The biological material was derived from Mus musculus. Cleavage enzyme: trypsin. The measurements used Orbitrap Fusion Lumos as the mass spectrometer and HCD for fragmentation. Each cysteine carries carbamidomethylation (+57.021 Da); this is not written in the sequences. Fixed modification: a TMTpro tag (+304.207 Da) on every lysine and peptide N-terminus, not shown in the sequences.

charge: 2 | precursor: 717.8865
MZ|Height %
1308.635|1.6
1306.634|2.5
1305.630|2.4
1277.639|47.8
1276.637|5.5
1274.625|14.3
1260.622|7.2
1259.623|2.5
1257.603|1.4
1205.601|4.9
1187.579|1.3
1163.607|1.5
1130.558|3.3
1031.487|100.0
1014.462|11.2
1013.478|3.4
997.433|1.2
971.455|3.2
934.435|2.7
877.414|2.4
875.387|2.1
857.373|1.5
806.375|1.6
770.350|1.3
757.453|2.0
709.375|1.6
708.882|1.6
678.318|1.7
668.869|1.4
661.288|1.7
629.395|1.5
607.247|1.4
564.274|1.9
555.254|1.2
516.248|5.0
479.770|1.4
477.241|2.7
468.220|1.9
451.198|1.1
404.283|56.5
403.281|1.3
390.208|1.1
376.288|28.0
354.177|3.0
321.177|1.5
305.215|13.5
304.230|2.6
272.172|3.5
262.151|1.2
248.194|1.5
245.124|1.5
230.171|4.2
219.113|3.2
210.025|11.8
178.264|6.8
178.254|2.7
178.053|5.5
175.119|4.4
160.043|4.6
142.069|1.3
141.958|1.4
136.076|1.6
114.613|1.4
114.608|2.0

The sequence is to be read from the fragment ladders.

The precursor at m/z 717.8865, charge 2+, has a neutral mass of 1433.758 Da.

Start at 19.018 (water plus a proton) and follow the y series from the C-terminus:
y1 175.119: +156.101 = R
y2 262.151: +87.032 = S
y3 390.208: +128.057 = Q
y4 477.241: +87.033 = S
y5 564.274: +87.033 = S
y6 678.318: +114.044 = N
y7 806.375: +128.057 = Q
y8 877.414: +71.039 = A
y9 934.435: +57.021 = G
y10 1031.487: +97.052 = P
Last y -> MH+ (whole peptide): 403.28 = V with the terminal +304.21

The b series is read from the N-terminus and starts from a proton (1.007):
b1 404.283: +403.276 = V with the terminal +304.21
b 629.395: +225.112 = a gap consistent with P + Q
b 757.453: +128.058 = Q

The assignment is VPGAQNSSQSR, and calculation gives its mass as 1433.755 Da.

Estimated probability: 99%
Fragment assignments: 175.119 -> y1, 262.151 -> y2, 390.208 -> y3, 477.241 -> y4, 564.274 -> y5, 678.318 -> y6, 806.375 -> y7, 877.414 -> y8, 934.435 -> y9, 1031.487 -> y10, 516.248 -> y10(2+), 404.283 -> b1, 629.395 -> b4, 757.453 -> b5, 245.124 -> y2-NH3, 661.288 -> y6-NH3, 1013.478 -> y10-H2O, 1014.462 -> y10-NH3, 376.288 -> a1, 708.882 -> precursor-H2O(2+), 709.375 -> precursor-NH3(2+), 354.177 -> int(PGAQ), 468.220 -> int(PGAQN), 555.254 -> int(PGAQNS), 305.215 -> cleaved tag